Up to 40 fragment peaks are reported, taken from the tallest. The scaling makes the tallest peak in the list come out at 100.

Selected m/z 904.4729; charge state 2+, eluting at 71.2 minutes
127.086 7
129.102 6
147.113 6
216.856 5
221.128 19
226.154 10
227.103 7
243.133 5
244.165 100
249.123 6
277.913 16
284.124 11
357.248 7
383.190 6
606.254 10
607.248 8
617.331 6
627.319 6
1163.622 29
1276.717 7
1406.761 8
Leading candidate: TFGPELGNNNIFFIPK
Confidence in the match: good, 90%
Modifications: none; Molecular formula: C86H126N20O23; Precursor mass error: +0.4 ppm; Bond coverage: 5 of 15; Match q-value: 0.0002; Source protein: mRNA cleavage and polyadenylation factor CLP1 (CLP1, Q08685); Protein positions: 294-309; Organism: Saccharomyces cerevisiae; Measured neutral mass: 1806.931 Da; Stretches of unproven order: T1-F2, G3-L6, G7-F13
Peak annotations:
147.113	y1
244.165	y2
357.248	y3
1163.622	y10
249.123	b2
129.102	y1-H2O
226.154	y2-H2O
627.319	b6-H2O
221.128	a2
227.103	int(PE)
243.133	int(EL)
284.124	int(GPE)

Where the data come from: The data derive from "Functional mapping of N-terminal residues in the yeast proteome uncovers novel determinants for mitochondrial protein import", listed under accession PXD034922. Species of origin: Saccharomyces cerevisiae. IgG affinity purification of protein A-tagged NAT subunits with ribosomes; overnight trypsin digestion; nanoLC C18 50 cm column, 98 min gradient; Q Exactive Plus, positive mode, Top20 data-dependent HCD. The sample: strain: BY4741; material: cells; genotype: NAT3-protein A tagged; treatment: bait Nat3p (NatB); extract: IgG affinity purification of translating ribosomes (sel-TRAP). Cleaved with trypsin. Ions fragmented via HCD.